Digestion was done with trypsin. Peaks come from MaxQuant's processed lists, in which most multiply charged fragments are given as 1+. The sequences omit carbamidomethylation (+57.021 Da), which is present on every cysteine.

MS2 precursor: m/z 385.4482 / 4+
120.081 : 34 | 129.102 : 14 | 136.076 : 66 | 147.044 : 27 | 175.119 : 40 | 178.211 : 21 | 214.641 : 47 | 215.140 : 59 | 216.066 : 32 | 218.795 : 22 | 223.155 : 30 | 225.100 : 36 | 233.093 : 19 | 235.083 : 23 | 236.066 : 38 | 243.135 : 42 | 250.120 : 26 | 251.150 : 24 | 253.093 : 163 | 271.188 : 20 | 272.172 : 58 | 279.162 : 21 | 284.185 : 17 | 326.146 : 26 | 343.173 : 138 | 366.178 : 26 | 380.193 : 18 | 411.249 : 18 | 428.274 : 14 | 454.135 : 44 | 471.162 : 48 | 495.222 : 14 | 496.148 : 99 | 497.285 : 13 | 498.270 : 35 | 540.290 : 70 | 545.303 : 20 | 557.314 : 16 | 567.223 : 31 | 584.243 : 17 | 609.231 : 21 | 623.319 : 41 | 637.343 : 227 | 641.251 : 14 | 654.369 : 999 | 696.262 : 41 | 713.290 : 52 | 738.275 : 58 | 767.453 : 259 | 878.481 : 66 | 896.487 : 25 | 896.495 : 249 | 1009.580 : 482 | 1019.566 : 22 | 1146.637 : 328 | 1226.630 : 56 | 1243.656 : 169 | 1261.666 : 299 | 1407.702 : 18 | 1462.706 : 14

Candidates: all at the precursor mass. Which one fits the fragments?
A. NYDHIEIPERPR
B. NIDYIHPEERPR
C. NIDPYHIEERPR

Selected: A, NYDHIEIPERPR. Count of matched b and y ions: 13 for A, 6 for B and 6 for C.

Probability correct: 99%
Fragment annotation:
y1 +R 175.119
y2 +P 272.172
y3 +R 428.274
y3(2+) 214.641
y4 +E 557.314
y4(2+) 279.162
y5 +P 654.369
y5(3+) 218.795
y6 +I 767.453
y7 +E 896.495
y8 +I 1009.580
y9 +H 1146.637
y10 +D 1261.666
y3-NH3 411.249
y4-NH3 540.290
y5-NH3 637.343
y7-H2O 878.481
y10-H2O 1243.656
y11-NH3 1407.702
a2 250.120
internal IE-CO 215.140
internal HI-CO 223.155
internal DH-CO 225.100
internal IE 243.135
internal HI 251.150
internal DH 253.093
internal DHI 366.178
internal HIE 380.193
internal DHIE 495.222
imm Y 136.076